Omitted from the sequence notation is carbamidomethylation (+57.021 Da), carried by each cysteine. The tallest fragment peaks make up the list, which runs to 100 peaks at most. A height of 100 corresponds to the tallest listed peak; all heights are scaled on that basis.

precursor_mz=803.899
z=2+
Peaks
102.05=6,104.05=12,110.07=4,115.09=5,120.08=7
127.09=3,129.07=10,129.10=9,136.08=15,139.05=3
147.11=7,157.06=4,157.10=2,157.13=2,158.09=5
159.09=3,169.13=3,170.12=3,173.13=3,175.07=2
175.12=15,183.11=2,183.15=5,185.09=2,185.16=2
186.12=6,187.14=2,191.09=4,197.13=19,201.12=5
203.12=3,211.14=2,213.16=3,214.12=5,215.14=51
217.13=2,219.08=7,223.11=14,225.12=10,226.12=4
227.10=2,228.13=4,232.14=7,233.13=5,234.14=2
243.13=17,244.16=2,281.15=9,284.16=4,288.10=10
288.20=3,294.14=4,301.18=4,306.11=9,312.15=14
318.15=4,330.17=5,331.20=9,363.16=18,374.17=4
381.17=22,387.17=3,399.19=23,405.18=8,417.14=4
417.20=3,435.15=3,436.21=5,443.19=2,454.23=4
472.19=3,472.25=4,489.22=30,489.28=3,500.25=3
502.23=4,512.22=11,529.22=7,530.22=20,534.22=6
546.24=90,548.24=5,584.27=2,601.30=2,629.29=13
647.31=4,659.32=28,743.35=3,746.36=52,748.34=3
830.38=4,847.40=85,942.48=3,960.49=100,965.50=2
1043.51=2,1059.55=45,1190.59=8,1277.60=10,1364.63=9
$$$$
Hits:
1. EIASM(ox)VLTSIGPCGR | 75%
2. EISAM(ox)VLTSIGPCGR | 25%
Marked peaks, assuming the first:
960.49,y9
546.24,y5
847.40,y8
746.36,y7
215.14,a2
1059.55,y10
489.22,y4
659.32,y6
530.22,b5-H2O
243.13,b2
175.12,y1
629.29,b6-H2O
104.05,imm. M
288.10,internal ASM(ox)-H2O
225.12,b2-H2O
306.11,internal ASM(ox)
405.18,internal ASM(ox)V
529.22,y5-NH3
232.14,y2
102.05,a1
548.24,b5
158.09,y1-NH3
201.12,internal SI
647.31,b6
830.38,y8-NH3
173.13,internal SI-CO
942.48,y9-H2O
472.19,y4-NH3
213.16,internal VL
185.16,internal VL-CO
183.11,internal SI-H2O

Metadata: Digestion protease: trypsin. The spectra were recorded on Q Exactive. Charge deconvolution was applied to those fragments whose charge was readable.